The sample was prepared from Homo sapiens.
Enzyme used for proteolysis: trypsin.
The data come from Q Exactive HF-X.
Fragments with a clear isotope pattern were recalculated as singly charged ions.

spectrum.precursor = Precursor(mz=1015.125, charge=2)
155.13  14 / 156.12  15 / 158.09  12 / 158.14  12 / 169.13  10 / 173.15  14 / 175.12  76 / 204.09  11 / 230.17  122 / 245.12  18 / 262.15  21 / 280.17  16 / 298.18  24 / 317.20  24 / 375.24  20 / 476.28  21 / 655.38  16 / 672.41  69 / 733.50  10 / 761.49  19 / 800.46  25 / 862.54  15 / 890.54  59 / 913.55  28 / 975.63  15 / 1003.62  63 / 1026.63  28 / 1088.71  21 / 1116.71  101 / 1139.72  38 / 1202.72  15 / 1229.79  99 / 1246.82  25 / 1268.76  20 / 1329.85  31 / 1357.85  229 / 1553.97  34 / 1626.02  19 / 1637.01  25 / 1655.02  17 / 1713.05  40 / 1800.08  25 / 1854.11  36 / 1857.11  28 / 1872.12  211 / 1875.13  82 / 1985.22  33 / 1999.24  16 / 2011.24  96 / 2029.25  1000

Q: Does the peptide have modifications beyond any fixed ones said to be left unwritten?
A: Yes, the peptide bears a TMT 6/10/11-plex tag on the N-terminus and a TMT 6/10/11-plex tag on K3.

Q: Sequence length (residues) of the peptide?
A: Peptide length = 14 residues.

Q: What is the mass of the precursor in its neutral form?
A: A neutral mass of 2028.235 Da follows from (m/z − 1.00728) × 2.

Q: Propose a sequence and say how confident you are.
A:
* (+229.16)-SSK(+229.16)ELLLQPVTISR, almost certain, 99%

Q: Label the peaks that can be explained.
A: y1-NH3 = 158.09, y1 = 175.12, intact tag = 230.17, y2-NH3 = 245.12, y2 = 262.15, internal PVT-H2O = 280.17, internal PVT = 298.18, b1 = 317.20, y3 = 375.24, y4 = 476.28, y6-NH3 = 655.38, y6 = 672.41, a3 = 733.50, b3 = 761.49, y7 = 800.46, a4 = 862.54, b4 = 890.54, y8 = 913.55, a5 = 975.63, b5 = 1003.62, y9 = 1026.63, a6 = 1088.71, b6 = 1116.71, y10 = 1139.72, b7 = 1229.79, y11 = 1268.76, a8 = 1329.85, b8 = 1357.85, b10 = 1553.97, y12 = 1626.02, b11-H2O = 1637.01, b11 = 1655.02, y13 = 1713.05, parent = 2029.25